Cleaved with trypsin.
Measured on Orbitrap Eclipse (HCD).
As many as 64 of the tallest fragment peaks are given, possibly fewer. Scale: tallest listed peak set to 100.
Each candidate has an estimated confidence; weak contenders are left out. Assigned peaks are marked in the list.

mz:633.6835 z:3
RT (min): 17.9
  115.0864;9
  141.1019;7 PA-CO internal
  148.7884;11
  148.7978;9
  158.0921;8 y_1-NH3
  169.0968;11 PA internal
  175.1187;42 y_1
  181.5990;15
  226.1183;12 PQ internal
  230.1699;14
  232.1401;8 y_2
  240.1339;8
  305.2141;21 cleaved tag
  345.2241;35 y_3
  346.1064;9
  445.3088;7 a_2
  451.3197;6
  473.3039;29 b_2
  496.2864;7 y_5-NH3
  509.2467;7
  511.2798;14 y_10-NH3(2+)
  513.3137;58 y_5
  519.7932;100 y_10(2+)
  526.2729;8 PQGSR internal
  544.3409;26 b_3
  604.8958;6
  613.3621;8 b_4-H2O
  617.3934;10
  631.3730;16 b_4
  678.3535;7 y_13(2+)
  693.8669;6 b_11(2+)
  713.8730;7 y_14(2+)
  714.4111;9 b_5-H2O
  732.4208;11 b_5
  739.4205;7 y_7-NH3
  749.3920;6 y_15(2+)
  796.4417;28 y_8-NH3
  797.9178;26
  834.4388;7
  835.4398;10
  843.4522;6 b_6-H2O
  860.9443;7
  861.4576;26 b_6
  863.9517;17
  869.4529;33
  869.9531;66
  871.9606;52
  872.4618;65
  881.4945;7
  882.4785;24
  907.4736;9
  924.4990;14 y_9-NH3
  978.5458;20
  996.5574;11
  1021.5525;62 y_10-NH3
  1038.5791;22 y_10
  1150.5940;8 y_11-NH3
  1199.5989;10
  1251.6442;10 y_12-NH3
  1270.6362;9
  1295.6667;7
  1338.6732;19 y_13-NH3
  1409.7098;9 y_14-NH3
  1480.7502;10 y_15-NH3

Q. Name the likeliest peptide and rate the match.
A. [TMTpro]-PAASTEPQGSRPALGR
Estimated probability: 0.99